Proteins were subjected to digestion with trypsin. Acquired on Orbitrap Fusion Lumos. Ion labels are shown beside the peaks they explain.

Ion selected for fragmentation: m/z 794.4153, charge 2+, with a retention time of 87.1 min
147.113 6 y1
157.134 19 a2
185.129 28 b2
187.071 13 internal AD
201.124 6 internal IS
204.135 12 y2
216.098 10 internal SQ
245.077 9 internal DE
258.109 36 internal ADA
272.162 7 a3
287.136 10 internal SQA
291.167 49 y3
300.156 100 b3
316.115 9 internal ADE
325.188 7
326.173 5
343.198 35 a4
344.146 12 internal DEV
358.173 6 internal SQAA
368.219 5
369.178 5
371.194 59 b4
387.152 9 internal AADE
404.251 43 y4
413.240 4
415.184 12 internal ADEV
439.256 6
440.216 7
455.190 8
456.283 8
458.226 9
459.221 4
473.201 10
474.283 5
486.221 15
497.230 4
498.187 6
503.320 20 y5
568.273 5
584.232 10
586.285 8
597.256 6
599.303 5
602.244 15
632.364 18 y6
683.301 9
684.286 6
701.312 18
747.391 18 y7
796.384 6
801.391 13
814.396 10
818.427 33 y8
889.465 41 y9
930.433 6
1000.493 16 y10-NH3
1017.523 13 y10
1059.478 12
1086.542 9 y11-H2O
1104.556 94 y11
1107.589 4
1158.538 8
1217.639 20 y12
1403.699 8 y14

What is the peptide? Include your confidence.
IADAISQAADEVISGK (confidence 0.99)

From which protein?
fumarate hydratase (g.31433, A0A1B6FTT5, Cuerna arida), residues 110 to 125; the same sequence is also encoded elsewhere (other genes: 2).

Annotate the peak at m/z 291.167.
m/z 291.167 is labelled y3, which refers to the last 3 residues (SGK), charge 1+.

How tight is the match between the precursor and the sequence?
+0.6 ppm, based on a calculated m/z of 794.4149.

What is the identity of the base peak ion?
The ion observed at m/z 300.156 is b3. It represents the first 3 residues (IAD), charge 1+.